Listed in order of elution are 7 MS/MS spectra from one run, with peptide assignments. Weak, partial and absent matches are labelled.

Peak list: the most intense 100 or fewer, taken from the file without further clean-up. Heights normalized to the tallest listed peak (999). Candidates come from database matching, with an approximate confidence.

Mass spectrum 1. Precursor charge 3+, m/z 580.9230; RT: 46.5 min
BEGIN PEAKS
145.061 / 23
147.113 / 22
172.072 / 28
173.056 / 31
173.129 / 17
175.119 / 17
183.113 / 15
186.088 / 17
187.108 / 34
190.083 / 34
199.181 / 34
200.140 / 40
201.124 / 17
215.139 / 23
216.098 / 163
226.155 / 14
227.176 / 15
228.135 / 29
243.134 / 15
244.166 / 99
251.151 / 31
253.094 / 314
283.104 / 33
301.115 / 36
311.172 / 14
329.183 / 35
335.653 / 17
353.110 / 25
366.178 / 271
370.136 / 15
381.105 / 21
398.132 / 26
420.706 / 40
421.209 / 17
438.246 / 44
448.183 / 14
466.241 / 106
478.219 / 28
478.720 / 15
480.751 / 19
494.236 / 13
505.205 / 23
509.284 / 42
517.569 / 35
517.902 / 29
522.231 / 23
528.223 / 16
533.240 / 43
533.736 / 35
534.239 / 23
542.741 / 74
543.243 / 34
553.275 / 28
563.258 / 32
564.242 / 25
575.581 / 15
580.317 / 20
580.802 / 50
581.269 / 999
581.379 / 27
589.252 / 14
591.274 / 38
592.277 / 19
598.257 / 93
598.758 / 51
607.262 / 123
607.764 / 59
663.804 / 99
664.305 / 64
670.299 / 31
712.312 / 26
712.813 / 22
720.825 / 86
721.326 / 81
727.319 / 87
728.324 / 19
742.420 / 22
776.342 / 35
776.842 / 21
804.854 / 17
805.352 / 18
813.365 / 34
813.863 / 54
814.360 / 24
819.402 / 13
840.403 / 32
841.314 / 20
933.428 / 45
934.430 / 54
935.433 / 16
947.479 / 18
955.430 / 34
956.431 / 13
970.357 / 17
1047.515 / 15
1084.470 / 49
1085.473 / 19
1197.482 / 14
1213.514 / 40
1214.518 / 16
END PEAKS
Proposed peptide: N(deam)GQNLEEDLGHC(cam)EPK (confidence 95%)
Modifications: deamidation on N1 and carbamidomethylation on C12
Calculated mass: 1739.7421 Da
Error: +2.9 ppm
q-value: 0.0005
Measured neutral mass: 1739.747 Da
Peak annotations:
m/z 147.113: y1
m/z 244.166: y2
m/z 187.108: y3 2+
m/z 533.240: y4
m/z 670.299: y5
m/z 335.653: y5 2+
m/z 727.319: y6
m/z 840.403: y7
m/z 420.706: y7 2+
m/z 955.430: y8
m/z 478.219: y8 2+
m/z 1084.470: y9
m/z 542.741: y9 2+
m/z 1213.514: y10
m/z 607.262: y10 2+
m/z 663.804: y11 2+
m/z 720.825: y12 2+
m/z 813.365: y14 2+
m/z 173.056: b2
m/z 301.115: b3
m/z 226.155: y2-H2O
m/z 598.257: y10-H2O 2+
m/z 712.312: y12-NH3 2+
m/z 776.342: y13-NH3 2+
m/z 804.854: y14-NH3 2+
m/z 283.104: b3-H2O
m/z 398.132: b4-NH3
m/z 145.061: a2
m/z 421.209: y7 2+ isotope
m/z 478.720: y8 2+ isotope
m/z 534.239: y4 isotope
m/z 543.243: y9 2+ isotope
m/z 598.758: y10-H2O 2+ isotope
m/z 607.764: y10 2+ isotope
m/z 664.305: y11 2+ isotope
m/z 712.813: y12-NH3 2+ isotope
m/z 721.326: y12 2+ isotope
m/z 728.324: y6 isotope
m/z 776.842: y13-NH3 2+ isotope
m/z 805.352: y14-NH3 2+ isotope
m/z 813.863: y14 2+ isotope
m/z 814.360: y14 2+ 2nd isotope
m/z 956.431: y8 isotope
m/z 1085.473: y9 isotope
m/z 1214.518: y10 isotope

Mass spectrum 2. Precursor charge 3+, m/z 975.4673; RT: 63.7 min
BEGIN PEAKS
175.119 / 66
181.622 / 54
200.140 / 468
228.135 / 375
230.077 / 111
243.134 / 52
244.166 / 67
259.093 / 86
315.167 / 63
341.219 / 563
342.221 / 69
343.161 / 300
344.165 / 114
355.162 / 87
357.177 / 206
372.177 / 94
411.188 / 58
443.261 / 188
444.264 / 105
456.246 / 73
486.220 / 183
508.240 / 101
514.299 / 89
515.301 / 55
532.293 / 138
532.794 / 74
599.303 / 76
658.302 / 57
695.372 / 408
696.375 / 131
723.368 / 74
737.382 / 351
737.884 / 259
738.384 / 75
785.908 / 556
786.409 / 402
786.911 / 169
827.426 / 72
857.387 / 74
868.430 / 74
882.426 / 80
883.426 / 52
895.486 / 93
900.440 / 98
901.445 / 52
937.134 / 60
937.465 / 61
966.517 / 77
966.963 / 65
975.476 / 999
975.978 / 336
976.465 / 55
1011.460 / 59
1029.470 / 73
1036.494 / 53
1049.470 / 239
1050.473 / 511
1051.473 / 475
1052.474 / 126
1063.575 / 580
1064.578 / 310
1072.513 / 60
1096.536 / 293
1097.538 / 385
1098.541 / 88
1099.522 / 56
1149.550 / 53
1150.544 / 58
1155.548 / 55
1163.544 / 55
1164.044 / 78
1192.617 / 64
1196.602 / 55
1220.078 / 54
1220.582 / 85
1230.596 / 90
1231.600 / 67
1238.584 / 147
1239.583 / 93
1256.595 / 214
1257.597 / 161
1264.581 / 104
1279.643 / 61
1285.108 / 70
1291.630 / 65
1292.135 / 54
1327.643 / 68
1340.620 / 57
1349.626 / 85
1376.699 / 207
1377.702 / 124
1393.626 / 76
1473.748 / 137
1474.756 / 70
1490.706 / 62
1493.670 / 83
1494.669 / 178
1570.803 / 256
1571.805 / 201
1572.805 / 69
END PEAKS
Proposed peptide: NLEELEEKSTT(ph)PPPSEPASLPQEPPK (confidence 75%); else NLEELEEKS(ph)TTPPPSEPASLPQEPPK (confidence 15%); else NLEELEEKST(ph)TPPPSEPASLPQEPPK (confidence 5%)
These differ only in where the modification sits.
Measured neutral mass: 2923.380 Da
Peak annotations, taking the likeliest candidate:
m/z 244.166: y2
m/z 341.219: y3
m/z 695.372: y6
m/z 895.486: y8
m/z 966.517: y9
m/z 1063.575: y10
m/z 532.293: y10 2+
m/z 1192.617: y11
m/z 1279.643: y12
m/z 1376.699: y13
m/z 1473.748: y14
m/z 737.382: y14 2+
m/z 1570.803: y15
m/z 785.908: y15 2+
m/z 1163.544: y21 2+
m/z 1220.078: y22 2+
m/z 228.135: b2
m/z 357.177: b3
m/z 486.220: b4
m/z 599.303: b5
m/z 857.387: b7
m/z 1072.513: b9
m/z 827.426: y16-H3PO4 2+
m/z 1340.620: y24-NH3 2+
m/z 1155.548: b10-H2O
m/z 1256.595: b11-H3PO4
m/z 882.426: b16-H3PO4 2+
m/z 200.140: a2
m/z 243.134: LE internal
m/z 259.093: EE internal
m/z 355.162: PQE internal
m/z 372.177: LEE internal
m/z 411.188: PPSE internal
m/z 508.240: PPPSE internal
m/z 342.221: y3 isotope
m/z 532.794: y10 2+ isotope
m/z 696.375: y6 isotope
m/z 737.884: y14 2+ isotope
m/z 738.384: y14 2+ 2nd isotope
m/z 786.409: y15 2+ isotope
m/z 786.911: y15 2+ 2nd isotope
m/z 1064.578: y10 isotope
m/z 1164.044: y21 2+ isotope
m/z 1220.582: y22 2+ isotope
m/z 1257.597: b11-H3PO4 isotope
m/z 1377.702: y13 isotope
m/z 1474.756: y14 isotope
m/z 1571.805: y15 isotope
m/z 1572.805: y15 2nd isotope

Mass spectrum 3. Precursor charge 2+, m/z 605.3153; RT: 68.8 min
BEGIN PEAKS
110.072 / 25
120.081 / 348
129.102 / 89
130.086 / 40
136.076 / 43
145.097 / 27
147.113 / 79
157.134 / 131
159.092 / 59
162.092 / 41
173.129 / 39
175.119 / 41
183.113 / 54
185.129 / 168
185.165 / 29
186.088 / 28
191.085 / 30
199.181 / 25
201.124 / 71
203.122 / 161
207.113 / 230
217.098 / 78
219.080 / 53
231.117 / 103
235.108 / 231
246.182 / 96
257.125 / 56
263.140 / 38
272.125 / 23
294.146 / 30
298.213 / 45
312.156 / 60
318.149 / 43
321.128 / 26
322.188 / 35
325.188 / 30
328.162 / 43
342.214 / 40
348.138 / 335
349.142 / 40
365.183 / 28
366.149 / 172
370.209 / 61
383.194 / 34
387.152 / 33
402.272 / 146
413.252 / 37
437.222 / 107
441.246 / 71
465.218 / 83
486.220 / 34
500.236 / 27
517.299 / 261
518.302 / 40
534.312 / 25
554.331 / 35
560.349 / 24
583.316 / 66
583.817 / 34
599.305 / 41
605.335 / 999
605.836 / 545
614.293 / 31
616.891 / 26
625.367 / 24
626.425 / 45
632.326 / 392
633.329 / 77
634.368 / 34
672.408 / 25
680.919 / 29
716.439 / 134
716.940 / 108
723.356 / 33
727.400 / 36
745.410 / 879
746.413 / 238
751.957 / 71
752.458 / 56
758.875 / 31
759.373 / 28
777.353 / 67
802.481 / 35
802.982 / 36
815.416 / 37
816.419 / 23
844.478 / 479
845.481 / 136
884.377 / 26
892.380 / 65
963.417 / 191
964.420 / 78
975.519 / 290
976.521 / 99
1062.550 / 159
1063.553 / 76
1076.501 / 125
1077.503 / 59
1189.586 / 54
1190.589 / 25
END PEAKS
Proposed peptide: FSMVIDN(deam)GVVK (confidence 99%)
Modifications: deamidation on N7
Calculated mass: 1208.6111 Da
Error: +4.1 ppm
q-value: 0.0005
Protein: Peroxiredoxin-5 (Prdx5, G3I887)
Taxon: Cricetulus griseus
Measured neutral mass: 1208.616 Da
Peak annotations:
m/z 147.113: y1
m/z 246.182: y2
m/z 402.272: y4
m/z 517.299: y5
m/z 632.326: y6
m/z 745.410: y7
m/z 844.478: y8
m/z 975.519: y9
m/z 1062.550: y10
m/z 235.108: b2
m/z 366.149: b3
m/z 465.218: b4
m/z 129.102: y1-H2O
m/z 130.086: y1-NH3
m/z 727.400: y7-H2O
m/z 217.098: b2-H2O
m/z 348.138: b3-H2O
m/z 207.113: a2
m/z 437.222: a4
m/z 191.085: SM-CO internal
m/z 203.122: MV-CO internal
m/z 219.080: SM internal
m/z 231.117: MV internal
m/z 272.125: N(deam)GV internal
m/z 318.149: SMV internal
m/z 387.152: DN(deam)GV internal
m/z 120.081: imm F
m/z 349.142: b3-H2O isotope
m/z 518.302: y5 isotope
m/z 633.329: y6 isotope
m/z 746.413: y7 isotope
m/z 845.481: y8 isotope
m/z 976.521: y9 isotope
m/z 1063.553: y10 isotope

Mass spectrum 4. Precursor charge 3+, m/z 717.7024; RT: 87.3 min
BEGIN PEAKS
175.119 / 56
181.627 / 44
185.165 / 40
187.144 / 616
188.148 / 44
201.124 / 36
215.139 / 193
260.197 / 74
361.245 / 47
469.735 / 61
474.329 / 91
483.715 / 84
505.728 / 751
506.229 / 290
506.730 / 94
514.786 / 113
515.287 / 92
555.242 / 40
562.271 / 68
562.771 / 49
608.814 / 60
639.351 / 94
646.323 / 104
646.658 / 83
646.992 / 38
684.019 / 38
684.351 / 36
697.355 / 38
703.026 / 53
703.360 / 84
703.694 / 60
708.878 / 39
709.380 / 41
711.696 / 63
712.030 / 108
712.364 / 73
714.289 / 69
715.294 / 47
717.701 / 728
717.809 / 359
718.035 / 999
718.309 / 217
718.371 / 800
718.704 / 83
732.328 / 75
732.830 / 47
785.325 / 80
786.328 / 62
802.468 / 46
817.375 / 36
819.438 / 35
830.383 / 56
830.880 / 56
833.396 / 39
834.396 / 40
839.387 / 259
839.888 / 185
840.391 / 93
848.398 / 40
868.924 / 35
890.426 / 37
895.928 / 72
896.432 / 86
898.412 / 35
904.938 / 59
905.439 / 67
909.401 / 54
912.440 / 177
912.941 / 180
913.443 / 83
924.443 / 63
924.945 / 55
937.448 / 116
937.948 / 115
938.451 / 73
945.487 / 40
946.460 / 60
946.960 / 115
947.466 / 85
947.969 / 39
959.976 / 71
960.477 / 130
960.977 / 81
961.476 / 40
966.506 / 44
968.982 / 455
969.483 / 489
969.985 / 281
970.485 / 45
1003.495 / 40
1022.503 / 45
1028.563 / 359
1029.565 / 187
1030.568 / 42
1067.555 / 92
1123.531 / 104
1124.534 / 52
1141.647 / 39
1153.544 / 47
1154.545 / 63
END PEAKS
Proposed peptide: TILSNQTVDIPENVDITLK + a calcium ion in place of two protons (+37.947 Da) (site open) (confidence 90%)
Measured neutral mass: 2150.085 Da
Peak annotations:
m/z 260.197: y2
m/z 361.245: y3
m/z 474.329: y4
m/z 802.468: y7
m/z 1028.563: y9
m/z 514.786: y9 2+
m/z 1141.647: y10
m/z 697.355: y12 2+
m/z 868.924: y15 2+
m/z 912.440: y16 2+
m/z 968.982: y17 2+
m/z 646.323: y17 3+
m/z 684.019: y18 3+
m/z 215.139: b2
m/z 1123.531: b10
m/z 959.976: y17-H2O 2+
m/z 960.477: y17-NH3 2+
m/z 639.351: b6-H2O
m/z 187.144: a2
m/z 711.696: precursor-H2O 3+
m/z 712.030: precursor-NH3 3+
m/z 717.701: precursor 3+
m/z 201.124: LS internal
m/z 555.242: PENVD internal
m/z 188.148: a2 isotope
m/z 515.287: y9 2+ isotope
m/z 646.658: y17 3+ isotope
m/z 646.992: y17 3+ 2nd isotope
m/z 684.351: y18 3+ isotope
m/z 712.364: precursor-NH3 3+ isotope
m/z 718.035: precursor 3+ isotope
m/z 718.371: precursor 3+ 2nd isotope
m/z 718.704: precursor 3+ 3rd isotope
m/z 912.941: y16 2+ isotope
m/z 913.443: y16 2+ 2nd isotope
m/z 960.977: y17-NH3 2+ isotope
m/z 961.476: y17-NH3 2+ 2nd isotope
m/z 969.483: y17 2+ isotope
m/z 969.985: y17 2+ 2nd isotope
m/z 970.485: y17 2+ 3rd isotope
m/z 1029.565: y9 isotope
m/z 1030.568: y9 2nd isotope
m/z 1124.534: b10 isotope

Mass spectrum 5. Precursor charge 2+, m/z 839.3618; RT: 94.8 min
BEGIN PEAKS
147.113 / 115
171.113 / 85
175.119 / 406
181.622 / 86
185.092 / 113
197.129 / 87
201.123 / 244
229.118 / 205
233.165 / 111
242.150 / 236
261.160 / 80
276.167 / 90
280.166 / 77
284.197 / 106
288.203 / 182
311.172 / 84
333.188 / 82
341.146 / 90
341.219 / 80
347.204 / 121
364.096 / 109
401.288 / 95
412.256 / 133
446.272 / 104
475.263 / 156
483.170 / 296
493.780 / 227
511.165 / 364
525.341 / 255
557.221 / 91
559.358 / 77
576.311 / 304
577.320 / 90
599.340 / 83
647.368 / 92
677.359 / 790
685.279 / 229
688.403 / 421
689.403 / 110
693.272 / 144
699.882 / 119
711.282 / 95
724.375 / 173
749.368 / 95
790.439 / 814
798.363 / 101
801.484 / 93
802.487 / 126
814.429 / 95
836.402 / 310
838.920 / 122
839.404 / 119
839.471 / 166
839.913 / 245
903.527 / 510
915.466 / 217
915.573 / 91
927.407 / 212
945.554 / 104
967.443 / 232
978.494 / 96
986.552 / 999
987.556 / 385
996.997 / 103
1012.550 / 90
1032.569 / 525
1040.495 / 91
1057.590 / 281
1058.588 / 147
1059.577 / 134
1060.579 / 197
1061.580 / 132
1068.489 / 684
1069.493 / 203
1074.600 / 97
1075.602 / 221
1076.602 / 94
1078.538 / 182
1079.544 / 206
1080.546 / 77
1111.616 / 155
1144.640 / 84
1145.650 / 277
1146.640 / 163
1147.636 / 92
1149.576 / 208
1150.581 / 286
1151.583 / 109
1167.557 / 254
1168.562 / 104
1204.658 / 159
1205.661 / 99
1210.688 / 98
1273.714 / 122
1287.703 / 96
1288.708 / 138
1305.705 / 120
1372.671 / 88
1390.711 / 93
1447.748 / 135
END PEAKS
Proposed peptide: C(pyrocam)YGFVTMSTAEEATK (confidence 35%)
Measured neutral mass: 1676.709 Da
Peak annotations:
m/z 147.113: y1
m/z 749.368: y7
m/z 836.402: y8
m/z 967.443: y9
m/z 1068.489: y10
m/z 1167.557: y11
m/z 364.096: b3
m/z 511.165: b4
m/z 711.282: b6
m/z 693.272: b6-H2O
m/z 483.170: a4
m/z 1069.493: y10 isotope
m/z 1168.562: y11 isotope

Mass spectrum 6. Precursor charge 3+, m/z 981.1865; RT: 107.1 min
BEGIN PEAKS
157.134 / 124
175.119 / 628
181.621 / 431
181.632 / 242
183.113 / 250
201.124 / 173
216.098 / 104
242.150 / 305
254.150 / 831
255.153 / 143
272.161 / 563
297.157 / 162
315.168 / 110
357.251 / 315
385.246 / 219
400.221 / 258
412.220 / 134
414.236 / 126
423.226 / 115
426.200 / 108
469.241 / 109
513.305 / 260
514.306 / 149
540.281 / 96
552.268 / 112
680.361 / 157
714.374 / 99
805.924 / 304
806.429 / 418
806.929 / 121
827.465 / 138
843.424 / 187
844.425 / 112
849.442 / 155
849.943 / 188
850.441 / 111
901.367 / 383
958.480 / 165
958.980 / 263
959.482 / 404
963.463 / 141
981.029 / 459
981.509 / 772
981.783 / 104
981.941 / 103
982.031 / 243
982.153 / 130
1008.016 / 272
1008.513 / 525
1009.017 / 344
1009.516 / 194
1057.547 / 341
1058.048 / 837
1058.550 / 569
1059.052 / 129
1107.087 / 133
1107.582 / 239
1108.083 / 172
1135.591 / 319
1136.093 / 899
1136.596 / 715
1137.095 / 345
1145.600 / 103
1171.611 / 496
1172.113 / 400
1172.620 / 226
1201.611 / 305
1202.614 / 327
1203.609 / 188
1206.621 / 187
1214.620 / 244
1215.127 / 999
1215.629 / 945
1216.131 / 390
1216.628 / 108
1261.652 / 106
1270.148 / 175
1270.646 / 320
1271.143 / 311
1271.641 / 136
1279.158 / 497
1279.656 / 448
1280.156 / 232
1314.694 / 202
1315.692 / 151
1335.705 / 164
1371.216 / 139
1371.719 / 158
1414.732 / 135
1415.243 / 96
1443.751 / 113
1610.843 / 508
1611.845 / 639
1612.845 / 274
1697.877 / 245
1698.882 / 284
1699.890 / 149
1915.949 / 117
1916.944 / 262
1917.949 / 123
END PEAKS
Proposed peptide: ISALQSAGVVVSMSPAQ(deam)LGSTIYKEFEK (confidence 98%)
Modifications: deamidation on Q17
Calculated mass: 2940.5154 Da
Error: +7.6 ppm
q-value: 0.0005
Protein: Succinate--CoA ligase [ADP/GDP-forming] subunit alpha, mitochondrial (Suclg1, A0A8C2LLF2)
Taxon: Cricetulus griseus
Measured neutral mass: 2940.538 Da
Peak annotations:
m/z 423.226: y3
m/z 552.268: y4
m/z 680.361: y5
m/z 843.424: y6
m/z 1057.547: y8
m/z 1201.611: y10
m/z 1314.694: y11
m/z 1443.751: y12
m/z 1611.845: y14
m/z 806.429: y14 2+
m/z 1698.882: y15
m/z 849.943: y15 2+
m/z 1916.944: y17
m/z 958.980: y17 2+
m/z 1008.513: y18 2+
m/z 1058.048: y19 2+
m/z 1107.582: y20 2+
m/z 1136.093: y21 2+
m/z 1171.611: y22 2+
m/z 1215.127: y23 2+
m/z 1279.158: y24 2+
m/z 1335.705: y25 2+
m/z 1371.216: y26 2+
m/z 1414.732: y27 2+
m/z 201.124: b2
m/z 272.161: b3
m/z 385.246: b4
m/z 513.305: b5
m/z 827.465: b9
m/z 1206.621: y23-NH3 2+
m/z 1270.148: y24-H2O 2+
m/z 1270.646: y24-NH3 2+
m/z 183.113: b2-H2O
m/z 254.150: b3-H2O
m/z 1610.843: b17-NH3
m/z 357.251: a4
m/z 216.098: QS internal
m/z 242.150: LQ internal
m/z 315.168: SAGV internal
m/z 400.221: SALQ internal
m/z 255.153: b3-H2O isotope
m/z 514.306: b5 isotope
m/z 806.929: y14 2+ isotope
m/z 844.425: y6 isotope
m/z 850.441: y15 2+ isotope
m/z 959.482: y17 2+ isotope
m/z 1009.017: y18 2+ isotope
m/z 1009.516: y18 2+ 2nd isotope
m/z 1058.550: y19 2+ isotope
m/z 1059.052: y19 2+ 2nd isotope
m/z 1108.083: y20 2+ isotope
m/z 1136.596: y21 2+ isotope
m/z 1137.095: y21 2+ 2nd isotope
m/z 1172.113: y22 2+ isotope
m/z 1172.620: y22 2+ 2nd isotope
m/z 1202.614: y10 isotope
m/z 1203.609: y10 2nd isotope
m/z 1215.629: y23 2+ isotope
m/z 1216.131: y23 2+ 2nd isotope
m/z 1216.628: y23 2+ 3rd isotope
m/z 1271.143: y24-NH3 2+ isotope
m/z 1271.641: y24-NH3 2+ 2nd isotope
m/z 1279.656: y24 2+ isotope
m/z 1280.156: y24 2+ 2nd isotope
m/z 1315.692: y11 isotope
m/z 1371.719: y26 2+ isotope
m/z 1415.243: y27 2+ isotope
m/z 1612.845: y14 isotope
m/z 1699.890: y15 isotope
m/z 1917.949: y17 isotope

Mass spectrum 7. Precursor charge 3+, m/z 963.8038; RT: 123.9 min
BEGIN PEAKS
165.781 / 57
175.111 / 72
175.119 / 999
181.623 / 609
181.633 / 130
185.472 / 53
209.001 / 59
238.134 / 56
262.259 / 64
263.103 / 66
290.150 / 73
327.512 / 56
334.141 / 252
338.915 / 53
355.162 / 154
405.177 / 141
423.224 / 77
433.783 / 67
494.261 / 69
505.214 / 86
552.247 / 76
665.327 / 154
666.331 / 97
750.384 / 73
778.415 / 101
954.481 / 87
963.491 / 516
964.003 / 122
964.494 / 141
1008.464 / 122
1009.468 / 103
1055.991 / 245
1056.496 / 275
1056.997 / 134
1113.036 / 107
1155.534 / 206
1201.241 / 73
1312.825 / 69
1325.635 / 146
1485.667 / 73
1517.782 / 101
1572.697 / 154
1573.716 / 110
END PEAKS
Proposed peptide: DFAAFLLPEQALSC(cam)GLFEEQQAFEK with an M+1 precursor (confidence 99%)
Modifications: carbamidomethylation on C14
Calculated mass: 2887.3738 Da
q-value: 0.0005
Measured neutral mass: 2888.390 Da (M+1 peak)
Peak annotations:
m/z 423.224: y3
m/z 494.261: y4
m/z 750.384: y6
m/z 1008.464: y8
m/z 1155.534: y9
m/z 1325.635: y11
m/z 1485.667: y12
m/z 1572.697: y13
m/z 1055.991: y18 2+
m/z 263.103: b2
m/z 334.141: b3
m/z 405.177: b4
m/z 552.247: b5
m/z 665.327: b6
m/z 778.415: b7
m/z 290.150: FAA internal
m/z 355.162: PEQ internal
m/z 666.331: b6 isotope
m/z 1009.468: y8 isotope
m/z 1056.496: y18 2+ isotope
m/z 1056.997: y18 2+ 2nd isotope

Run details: The biological material was derived from Cricetulus griseus. Experimental condition: strain: CHO-K1GS (non-antibody producing); material: cell pellet; medium: CD FortiCHO with 4 mM L-glutamine; treatment: cycloheximide before harvest; dose: 100 µg/ml for 5 min; time: 96 h (exponential phase). Protease used: trypsin. Mass spectrometer: Orbitrap Eclipse. Fragmentation method: HCD.